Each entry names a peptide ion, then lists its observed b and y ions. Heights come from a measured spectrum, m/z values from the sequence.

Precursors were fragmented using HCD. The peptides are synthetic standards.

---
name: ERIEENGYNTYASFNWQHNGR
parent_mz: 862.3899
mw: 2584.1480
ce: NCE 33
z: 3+
mzs: [175.119,232.140,242.125,286.151,346.183,399.194,414.696,456.215,483.242,528.278,529.749,573.265,603.773,611.301,657.320,771.363,797.380,828.385,911.423,991.448,1058.491,1105.491,1145.524,1206.539,1216.561,1379.624,1440.639,1527.671,1594.715]
intensities: [29,22,22,14,57,15,13,14,92,18,16,23,58,64,33,23,55,94,74,77,45,59,98,45,100,31,12,14,11]
ann: ["y1","y2","y4 2+","b2","y3","y6 2+","b7 2+","y7 2+","y4","b4","y8 2+","y9 2+","b10 2+","y5","b5","b6","y6","b7","y7","b8","y8","b9","y9","b10","y10","y11","b12","b13","y13"]

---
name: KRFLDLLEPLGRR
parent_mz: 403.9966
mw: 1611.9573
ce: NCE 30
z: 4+
mzs: [175.119,194.624,200.131,273.182,280.840,299.693,318.535,330.695,364.214,387.237,388.242,420.756,443.779,477.298,495.628,501.326,508.300,534.812,545.356,598.378,660.383,773.467]
intensities: [7,2,1,3,2,100,3,15,48,7,4,82,2,36,7,2,2,20,2,3,5,3]
ann: ["y1","y3 2+","y5 3+","b4 2+","y7 3+","y5 2+","y8 3+","b5 2+","y6 2+","b6 2+","y3","y7 2+","b7 2+","y8 2+","y12 3+","y4","b8 2+","y9 2+","b4","y5","b5","b6"]

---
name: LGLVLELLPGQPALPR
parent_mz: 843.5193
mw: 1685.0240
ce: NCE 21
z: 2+
mzs: [272.172,284.197,383.265,385.256,496.349,553.346,625.392,738.476,835.478,851.560,948.562,1061.647,1133.693,1190.689,1303.773,1414.867]
intensities: [11,2,6,2,5,11,11,28,100,40,17,9,5,8,5,3]
ann: ["y2","b3","b4","y3","b5","y5","b6","b7","y8","b8","y9","y10","b11","y11","y12","b14"]

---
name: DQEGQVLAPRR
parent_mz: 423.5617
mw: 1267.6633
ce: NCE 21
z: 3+
mzs: [244.093,250.159,306.701,356.235,373.135,420.264,448.775,513.296]
intensities: [18,5,4,6,3,4,48,100]
ann: ["b2","y4 2+","y5 2+","y6 2+","b3","y7 2+","y8 2+","y9 2+"]

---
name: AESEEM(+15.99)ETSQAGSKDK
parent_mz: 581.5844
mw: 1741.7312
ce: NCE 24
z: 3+
mzs: [201.087,288.119,534.288,599.274,605.325,663.796,728.317,771.833,836.354]
intensities: [23,2,2,3,1,7,7,100,7]
ann: ["b2","b3","y5","y11 2+","y6","y12 2+","y13 2+","y14 2+","y15 2+"]

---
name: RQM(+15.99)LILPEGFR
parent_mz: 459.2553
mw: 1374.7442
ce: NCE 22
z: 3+
mzs: [216.605,273.147,303.156,329.689,359.698,379.209,386.231,432.202,508.251,545.286,546.299,605.304,658.370,718.388,771.455]
intensities: [6,16,92,33,12,8,6,10,7,31,7,100,49,17,20]
ann: ["b3 2+","b4 2+","y5 2+","b5 2+","y6 2+","y3","b6 2+","b3","y4","b4","y9 2+","y5","b5","y6","b6"]

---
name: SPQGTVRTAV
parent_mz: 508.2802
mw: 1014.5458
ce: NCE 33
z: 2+
mzs: [118.086,185.092,189.123,313.151,370.172,414.222,416.238,446.272,449.741,464.764,545.341,646.388,703.410,726.389,831.468,898.474,928.521]
intensities: [4,22,2,5,3,2,2,9,2,48,10,14,100,1,54,1,2]
ann: ["y1","b2","y2","b3","b4","b8 2+","y8 2+","y4","b9 2+","y9 2+","y5","y6","y7","b7","y8","b9","y9"]

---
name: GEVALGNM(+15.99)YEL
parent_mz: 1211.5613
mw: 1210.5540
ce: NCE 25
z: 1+
mzs: [261.145,286.140,357.177,424.208,470.261,527.282,571.243,641.325,685.286,742.308,788.361,855.392,926.429,951.424,1025.497,1080.467]
intensities: [1,8,20,6,17,8,24,19,29,54,70,100,69,50,23,60]
ann: ["y2","b3","b4","y3","b5","b6","y4","b7","y5","y6","b8","y7","y8","b9","y9","b10"]

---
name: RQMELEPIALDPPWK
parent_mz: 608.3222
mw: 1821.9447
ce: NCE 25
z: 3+
mzs: [147.113,273.129,329.671,394.192,413.727,416.207,430.245,442.718,499.260,518.795,527.298,534.779,545.250,591.321,642.325,658.334,755.409,787.377,826.446,884.429,939.530,997.514,1036.583,1068.551]
intensities: [2,2,2,8,2,2,2,17,5,52,62,9,14,1,11,22,15,100,46,1,7,7,17,5]
ann: ["y1","b4 2+","b5 2+","b6 2+","y7 2+","b3","y3","b7 2+","b8 2+","y9 2+","y4","b9 2+","b4","b10 2+","y5","b5","y6","b6","y7","b7","y8","b8","y9","b9"]

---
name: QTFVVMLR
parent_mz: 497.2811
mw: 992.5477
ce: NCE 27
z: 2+
mzs: [175.119,230.114,288.203,309.194,377.182,382.728,419.243,518.312,617.380,764.449,865.496]
intensities: [9,12,10,3,5,2,50,100,44,64,10]
ann: ["y1","b2","y2","y5 2+","b3","y6 2+","y3","y4","y5","y6","y7"]